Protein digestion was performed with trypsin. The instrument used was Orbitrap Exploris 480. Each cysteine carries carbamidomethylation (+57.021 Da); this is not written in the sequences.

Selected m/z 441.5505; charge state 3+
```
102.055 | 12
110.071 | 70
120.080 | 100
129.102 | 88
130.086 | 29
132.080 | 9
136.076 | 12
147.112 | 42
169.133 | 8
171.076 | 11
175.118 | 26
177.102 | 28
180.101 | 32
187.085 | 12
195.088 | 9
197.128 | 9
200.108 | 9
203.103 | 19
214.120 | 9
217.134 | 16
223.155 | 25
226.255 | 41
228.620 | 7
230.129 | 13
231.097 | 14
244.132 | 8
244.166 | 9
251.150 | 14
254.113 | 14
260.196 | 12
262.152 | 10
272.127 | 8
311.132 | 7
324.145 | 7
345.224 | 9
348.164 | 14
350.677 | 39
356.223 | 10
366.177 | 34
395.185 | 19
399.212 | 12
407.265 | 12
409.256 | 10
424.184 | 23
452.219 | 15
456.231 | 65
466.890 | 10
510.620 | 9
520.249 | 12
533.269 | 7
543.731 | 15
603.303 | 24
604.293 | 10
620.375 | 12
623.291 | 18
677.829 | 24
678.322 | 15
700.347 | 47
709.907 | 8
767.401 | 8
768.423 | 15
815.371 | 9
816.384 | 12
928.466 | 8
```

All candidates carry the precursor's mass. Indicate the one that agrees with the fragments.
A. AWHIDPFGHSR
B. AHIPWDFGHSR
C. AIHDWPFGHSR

Candidate A. Matched b and y ion counts: 14 for A, 7 for B and 10 for C.

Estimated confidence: almost certain
What each peak is: 110.071 = imm. H | 120.080 = imm. F | 175.118 = y1 | 200.108 = y3(2+) | 228.620 = y4(2+) | 230.129 = a2 | 262.152 = y2 | 350.677 = y6(2+) | 366.177 = internal HID | 395.185 = b3 | 399.212 = y3 | 456.231 = y4 | 533.269 = y9(2+) | 603.303 = y5 | 623.291 = b5 | 700.347 = y6 | 815.371 = y7 | 928.466 = y8